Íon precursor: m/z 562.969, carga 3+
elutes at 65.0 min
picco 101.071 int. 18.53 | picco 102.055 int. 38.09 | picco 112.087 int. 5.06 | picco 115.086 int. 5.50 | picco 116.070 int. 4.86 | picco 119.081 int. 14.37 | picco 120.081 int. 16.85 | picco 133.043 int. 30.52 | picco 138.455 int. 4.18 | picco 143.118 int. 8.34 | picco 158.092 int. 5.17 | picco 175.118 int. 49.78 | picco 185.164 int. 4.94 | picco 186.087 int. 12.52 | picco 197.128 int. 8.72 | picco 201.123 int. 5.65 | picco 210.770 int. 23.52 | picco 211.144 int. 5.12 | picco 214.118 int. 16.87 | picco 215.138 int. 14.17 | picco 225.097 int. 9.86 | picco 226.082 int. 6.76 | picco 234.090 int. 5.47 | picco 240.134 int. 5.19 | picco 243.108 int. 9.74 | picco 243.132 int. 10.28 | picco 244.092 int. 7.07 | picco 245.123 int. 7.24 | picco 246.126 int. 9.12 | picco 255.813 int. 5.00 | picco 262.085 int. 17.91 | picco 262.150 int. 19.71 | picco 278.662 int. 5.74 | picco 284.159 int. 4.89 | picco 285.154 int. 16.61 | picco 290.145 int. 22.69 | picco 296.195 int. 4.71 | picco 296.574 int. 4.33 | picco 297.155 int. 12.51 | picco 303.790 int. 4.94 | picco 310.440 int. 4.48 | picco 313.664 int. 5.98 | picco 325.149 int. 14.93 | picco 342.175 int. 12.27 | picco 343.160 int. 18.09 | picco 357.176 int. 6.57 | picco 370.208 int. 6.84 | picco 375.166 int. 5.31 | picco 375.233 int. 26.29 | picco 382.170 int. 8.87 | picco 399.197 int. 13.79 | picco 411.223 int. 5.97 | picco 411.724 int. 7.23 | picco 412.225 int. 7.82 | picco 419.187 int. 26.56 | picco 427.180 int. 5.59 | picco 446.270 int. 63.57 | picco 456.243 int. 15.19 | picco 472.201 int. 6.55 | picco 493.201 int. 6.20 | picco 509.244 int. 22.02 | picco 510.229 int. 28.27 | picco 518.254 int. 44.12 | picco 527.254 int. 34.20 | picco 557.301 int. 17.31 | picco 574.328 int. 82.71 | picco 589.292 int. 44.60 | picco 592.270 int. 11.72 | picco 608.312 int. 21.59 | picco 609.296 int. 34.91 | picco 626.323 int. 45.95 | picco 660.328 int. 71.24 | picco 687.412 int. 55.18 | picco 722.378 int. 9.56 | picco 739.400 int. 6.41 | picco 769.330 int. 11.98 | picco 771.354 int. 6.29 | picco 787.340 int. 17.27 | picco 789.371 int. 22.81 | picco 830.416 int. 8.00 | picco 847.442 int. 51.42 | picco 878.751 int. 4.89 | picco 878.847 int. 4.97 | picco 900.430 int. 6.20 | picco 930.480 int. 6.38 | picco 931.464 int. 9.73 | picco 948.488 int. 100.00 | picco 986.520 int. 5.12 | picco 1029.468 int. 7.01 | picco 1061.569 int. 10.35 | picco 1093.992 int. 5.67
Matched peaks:
175.12: y1
262.15: y2
375.23: y3
446.27: y4
574.33: y5
687.41: y6
847.44: y7
948.49: y8
1061.57: y9
243.11: b2
342.18: b3
399.20: b4
527.25: b5
626.32: b6
739.40: b7
158.09: y1-NH3
245.12: y2-NH3
278.66: y5-H2O^2
830.42: y7-NH3
930.48: y8-H2O
931.46: y8-NH3
225.10: b2-H2O
226.08: b2-NH3
325.15: b3-NH3
382.17: b4-NH3
509.24: b5-H2O
510.23: b5-NH3
608.31: b6-H2O
609.30: b6-NH3
722.38: b7-NH3
101.07: a1
186.09: int. GQ
197.13: int. IT-H2O
201.12: int. LS
215.14: int. IT
234.09: int. TC(cam)-CO
262.09: int. TC(cam)
285.15: int. VGQ
375.17: int. ITC(cam)
112.09: imm(R-NH3)
133.04: imm(C(cam))
Hits:
1. QNVGQVITC(cam)LQALSR, 0.99
Mods: carbamidomethylation on C9; Elemental formula: C70H123N23O23S; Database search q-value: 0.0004; Observed mass: 1685.885 Da; Order not shown by the fragments: Q1-N2
Probably co-isolated: VNELESDLEAAVEDR, 3+, precursor 563.60. Ions: b2 214.12, y2 290.15, b3 343.16, y3 419.19, b4 456.24, y4 518.25, y5 589.29, y6 660.33, b7 787.34, y7 789.37, b8 900.43, b9 1029.47

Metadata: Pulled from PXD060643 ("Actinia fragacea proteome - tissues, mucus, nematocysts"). Biological source: Actinia fragacea. Peptides were produced with trypsin as the protease. The fragmentation method was HCD, and the measurements were made on Q Exactive HF.